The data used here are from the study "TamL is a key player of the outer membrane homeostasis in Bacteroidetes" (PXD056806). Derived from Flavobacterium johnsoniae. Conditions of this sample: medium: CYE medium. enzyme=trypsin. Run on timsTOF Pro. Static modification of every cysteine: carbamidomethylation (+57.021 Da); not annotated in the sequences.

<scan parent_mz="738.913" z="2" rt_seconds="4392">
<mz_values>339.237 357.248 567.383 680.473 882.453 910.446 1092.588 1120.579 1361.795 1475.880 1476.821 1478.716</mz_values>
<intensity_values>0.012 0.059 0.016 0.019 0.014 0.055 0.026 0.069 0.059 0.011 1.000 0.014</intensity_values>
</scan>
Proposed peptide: DRNTFYLPIPLK
How sure: probable, 90%
Modified residues: none
Intensity explained: 98%
Backbone bonds with an ion: 4 of 11
Order taken from the database: R2-Y6, P8-I9, P10-K12
Labelled peaks: 1476.821 is p; 1120.579 is b9; 357.248 is y3; 1361.795 is y11; 910.446 is b7; 1092.588 is a9; 680.473 is y6; 567.383 is y5; 882.453 is a7; 339.237 is y3-18